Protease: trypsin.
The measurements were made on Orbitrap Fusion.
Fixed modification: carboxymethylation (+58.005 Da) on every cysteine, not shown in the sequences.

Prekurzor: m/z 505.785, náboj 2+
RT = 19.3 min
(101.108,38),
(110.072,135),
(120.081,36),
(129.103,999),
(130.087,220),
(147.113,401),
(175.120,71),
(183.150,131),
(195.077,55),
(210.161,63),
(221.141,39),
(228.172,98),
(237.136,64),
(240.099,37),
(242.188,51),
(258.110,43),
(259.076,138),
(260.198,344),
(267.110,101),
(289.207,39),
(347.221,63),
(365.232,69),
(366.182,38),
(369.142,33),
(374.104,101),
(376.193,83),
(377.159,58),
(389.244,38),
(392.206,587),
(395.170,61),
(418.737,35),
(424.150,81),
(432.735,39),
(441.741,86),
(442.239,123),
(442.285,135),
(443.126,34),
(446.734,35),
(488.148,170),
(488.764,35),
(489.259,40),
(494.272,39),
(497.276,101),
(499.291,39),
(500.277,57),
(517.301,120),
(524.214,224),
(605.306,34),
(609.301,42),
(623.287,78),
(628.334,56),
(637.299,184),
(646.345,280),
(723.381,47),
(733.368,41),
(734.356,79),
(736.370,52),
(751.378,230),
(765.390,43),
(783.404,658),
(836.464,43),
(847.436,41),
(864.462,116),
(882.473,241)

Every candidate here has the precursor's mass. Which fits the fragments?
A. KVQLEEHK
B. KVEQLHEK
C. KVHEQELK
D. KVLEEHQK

Answer: C

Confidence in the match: high, 99%
Identified fragments: y1 +K = 147.113, y2 +L = 260.198, y3 +E = 389.244, y4 +Q = 517.301, y5 +E = 646.345, y6 +H = 783.404, y6^2 = 392.206, y7 +V = 882.473, y7^2 = 441.741, b2 +KV = 228.172, b3 +H = 365.232, b4 +E = 494.272, b6 +QE = 751.378, b6^2 = 376.193, b7 +L = 864.462, b7^2 = 432.735, y1-H2O = 129.103, y1-NH3 = 130.087, y2-H2O = 242.188, y4-H2O = 499.291, y4-NH3 = 500.277, y5-H2O = 628.334, y6-H2O = 765.390, b2-H2O = 210.161, b3-H2O = 347.221, b5-NH3 = 605.306, b6-H2O = 733.368, b6-NH3 = 734.356, b7-NH3 = 847.436, a1 = 101.108, a6 = 723.381, a7 = 836.464, precursor-NH3^2 = 497.276, internal-VH = 237.136, internal-EQ-H2O = 240.099, internal-EQ = 258.110, internal-HE = 267.110, internal-VHE = 366.182, internal-HEQ-H2O = 377.159, internal-HEQ = 395.170, internal-HEQE = 524.214, H immonium = 110.072